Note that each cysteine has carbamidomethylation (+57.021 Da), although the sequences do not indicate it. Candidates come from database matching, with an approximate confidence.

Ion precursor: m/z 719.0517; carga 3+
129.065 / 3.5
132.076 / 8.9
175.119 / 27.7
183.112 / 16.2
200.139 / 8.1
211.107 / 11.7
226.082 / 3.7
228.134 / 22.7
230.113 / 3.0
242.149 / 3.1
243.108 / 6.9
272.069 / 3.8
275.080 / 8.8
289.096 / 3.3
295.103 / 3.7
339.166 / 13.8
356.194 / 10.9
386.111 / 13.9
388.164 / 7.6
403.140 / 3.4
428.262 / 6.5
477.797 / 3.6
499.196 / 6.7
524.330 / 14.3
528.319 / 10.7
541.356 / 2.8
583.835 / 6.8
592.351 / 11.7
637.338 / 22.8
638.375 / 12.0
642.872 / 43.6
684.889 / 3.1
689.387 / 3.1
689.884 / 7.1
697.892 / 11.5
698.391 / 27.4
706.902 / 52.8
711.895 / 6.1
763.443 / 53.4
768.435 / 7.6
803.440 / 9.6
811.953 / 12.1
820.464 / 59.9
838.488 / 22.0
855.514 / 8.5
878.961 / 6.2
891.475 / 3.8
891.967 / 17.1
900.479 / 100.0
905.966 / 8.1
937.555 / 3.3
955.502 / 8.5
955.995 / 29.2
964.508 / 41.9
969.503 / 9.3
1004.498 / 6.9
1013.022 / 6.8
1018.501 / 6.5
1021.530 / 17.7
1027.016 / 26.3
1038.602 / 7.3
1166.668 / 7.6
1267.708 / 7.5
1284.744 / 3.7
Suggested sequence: LNQCNLQTQTVTVNPIRR (99%)
Modified residues: only the fixed ones; Chemical formula: C89H155N31O29S; Intensity explained: 81%; Source protein: Tyrosine-protein phosphatase non-receptor type 21 (PTPN21, Q16825); Residues: 306-323; Taxon: Homo sapiens; Order not fixed by the main ion series: T12-N14, P15-R17
What each peak is:
y(1): 175.12
a(2): 200.14
b(2)-17: 211.11
b(2): 228.13
int(QT): 230.11
int(LQ): 242.15
int(NQ): 243.11
int(CN): 275.08
int(QC): 289.10
b(3)-17: 339.17
b(3): 356.19
int(CNL): 388.16
int(NQC): 403.14
y(7)(2+): 428.26
y(8)(2+): 477.80
b(4)-17: 499.20
y(4)-17: 524.33
y(9)(2+): 528.32
y(4): 541.36
y(10)-17(2+): 583.84
y(10)(2+): 592.35
y(5)-17: 638.38
y(11)(2+): 642.87
y(12)-18(2+): 697.89
y(12)-17(2+): 698.39
y(12)(2+): 706.90
y(13)(2+): 763.44
y(14)-17(2+): 811.95
y(14)(2+): 820.46
y(7)-17: 838.49
y(7): 855.51
y(15)-18(2+): 891.48
y(15)-17(2+): 891.97
y(15)(2+): 900.48
y(8)-17: 937.56
y(16)-18(2+): 955.50
y(16)-17(2+): 956.00
y(16)(2+): 964.51
y(17)-17(2+): 1013.02
y(17)(2+): 1021.53
y(9)-17: 1038.60
y(10)-17: 1166.67
y(11)-17: 1267.71
y(11): 1284.74

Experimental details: The digest was prepared with trypsin. For these measurements the instrument was Orbitrap Fusion.